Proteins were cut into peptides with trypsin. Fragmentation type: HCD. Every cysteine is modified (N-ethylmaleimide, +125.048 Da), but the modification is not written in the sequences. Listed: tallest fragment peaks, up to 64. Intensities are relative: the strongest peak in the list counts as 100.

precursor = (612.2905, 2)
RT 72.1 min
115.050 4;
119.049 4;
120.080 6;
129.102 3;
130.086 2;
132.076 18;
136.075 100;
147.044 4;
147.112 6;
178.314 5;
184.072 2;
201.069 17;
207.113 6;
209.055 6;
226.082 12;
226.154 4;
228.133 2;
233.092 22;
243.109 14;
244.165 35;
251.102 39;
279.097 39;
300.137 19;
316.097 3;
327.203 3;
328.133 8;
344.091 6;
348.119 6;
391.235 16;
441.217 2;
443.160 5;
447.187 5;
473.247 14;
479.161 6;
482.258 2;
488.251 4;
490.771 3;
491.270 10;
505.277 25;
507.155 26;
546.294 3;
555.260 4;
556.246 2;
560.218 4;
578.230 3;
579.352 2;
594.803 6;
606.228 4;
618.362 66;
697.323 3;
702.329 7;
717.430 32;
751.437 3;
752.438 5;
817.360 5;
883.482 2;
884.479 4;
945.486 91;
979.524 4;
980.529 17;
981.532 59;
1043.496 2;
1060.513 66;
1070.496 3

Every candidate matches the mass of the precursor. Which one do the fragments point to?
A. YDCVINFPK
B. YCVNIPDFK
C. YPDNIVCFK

A

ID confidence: 99%
Explained peaks:
imm(F) 120.080
y(1)-18 129.102
y(1)-17 130.086
imm(Y) 136.075
y(1) 147.112
y(2)-18 226.154
int(IN) 228.133
y(2) 244.165
a(2) 251.102
b(2) 279.097
int(CV-28) 300.137
int(DC-28) 316.097
int(VIN) 327.203
int(CV) 328.133
int(DC) 344.091
y(3) 391.235
int(CVI) 441.217
int(DCV) 443.160
y(7)^2 473.247
a(3) 479.161
y(4)-17 488.251
y(4) 505.277
b(3) 507.155
int(CVIN) 555.260
int(DCVI) 556.246
a(4) 578.230
b(4) 606.228
y(5) 618.362
y(6) 717.430
y(7) 945.486
y(8)-17 1043.496
y(8) 1060.513